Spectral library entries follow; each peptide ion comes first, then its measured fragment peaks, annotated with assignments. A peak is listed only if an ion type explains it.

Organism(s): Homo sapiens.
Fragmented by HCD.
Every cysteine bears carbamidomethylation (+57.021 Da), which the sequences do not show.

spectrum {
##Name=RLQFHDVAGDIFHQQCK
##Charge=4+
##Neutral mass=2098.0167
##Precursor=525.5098
101.071 <4> <imm. Q>
110.071 <100> <imm. H>
120.080 <49> <imm. F>
129.065 <2> <int(AG)>
129.102 <19> <y1-H2O>
130.086 <9> <y1-NH3>
133.043 <6> <imm. C(cam)>
143.117 <3> <int(VA-CO)>
147.112 <9> <y1>
171.112 <3> <int(VA)>
187.107 <17> <int(DV-CO)>
215.102 <7> <int(DV)>
244.091 <6> <int(AGD)>
253.092 <6> <int(HD)>
257.138 <3> <int(FH-CO)>
266.122 <3> <int(HQ)>
270.191 <1> <b2>
285.132 <6> <int(FH)>
289.131 <3> <y2-H2O>
307.142 <9> <y2>
341.692 <8> <b5²⁺>
343.158 <3> <int(DVAG)>
350.662 <9> <y5²⁺>
357.174 <1> <int(AGDI)>
370.253 <3> <a3>
390.692 <2> <b6-NH3²⁺>
394.182 <3> <int(HQQ)>
398.250 <12> <b3>
399.205 <67> <b6²⁺>
400.162 <1> <int(FHD)>
413.188 <2> <int(QFH)>
417.190 <4> <y3-H2O>
418.172 <6> <y3-NH3>
424.194 <4> <y6²⁺>
435.195 <3> <y3>
448.739 <15> <b7²⁺>
480.737 <4> <y7²⁺>
484.258 <8> <b8²⁺>
512.767 <5> <b9²⁺>
517.323 <23> <a4>
541.249 <3> <int(FHQQ)>
545.245 <5> <y4-H2O>
545.319 <26> <b4>
546.232 <10> <y4-NH3>
555.613 <3> <b14³⁺>
558.248 <1> <y9-NH3²⁺>
561.276 <3> <b10-H2O²⁺>
563.258 <9> <y4>
566.763 <3> <y9²⁺>
570.281 <46> <b10²⁺>
593.770 <1> <y10-NH3²⁺>
594.266 <1> <y10-NH3²⁺ M+1>
602.279 <6> <y10²⁺>
626.821 <4> <b11²⁺>
682.385 <5> <b5>
700.314 <16> <y5>
769.344 <2> <y13-NH3²⁺>
797.408 <5> <b6>
847.384 <7> <y6>
960.458 <1> <y7>
1132.503 <3> <y9>
1139.558 <7> <b10>
1203.538 <2> <y10>
}
Confidence in the match: 99%

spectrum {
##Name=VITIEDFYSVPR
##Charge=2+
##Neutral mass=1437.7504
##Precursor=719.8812
102.056 <8> <imm. E>
120.081 <61> <imm. F>
136.076 <22> <imm. Y>
175.119 <23> <y1>
185.165 <92> <a2>
187.108 <18> <int(SV)>
187.144 <52> <int(IT-CO)>
197.128 <6> <int(VP)>
213.160 <49> <b2>
215.138 <29> <int(IT)>
243.135 <4> <int(IE)>
255.146 <6> <y2-NH3>
272.172 <30> <y2>
296.197 <31> <b3-H2O>
314.206 <32> <b3>
371.236 <8> <y3>
458.271 <20> <y4>
621.335 <19> <y5>
768.400 <35> <y6>
883.427 <44> <y7>
1012.471 <100> <y8>
1125.559 <36> <y9>
1226.604 <97> <y10>
}
Confidence in the match: 99%

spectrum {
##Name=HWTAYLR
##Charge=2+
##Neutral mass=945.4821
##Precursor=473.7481
74.061 <9> <imm. T>
86.097 <23> <imm. L/I>
110.072 <100> <imm. H>
136.076 <11> <imm. Y>
158.093 <2> <y1-NH3>
159.092 <9> <imm. W>
175.119 <21> <y1>
271.176 <3> <y2-NH3>
296.150 <29> <a2>
324.145 <27> <b2>
434.240 <4> <y3-NH3>
464.745 <8> <precursor-H2O²⁺>
623.350 <44> <y5>
809.428 <42> <y6>
}
Confidence in the match: 95%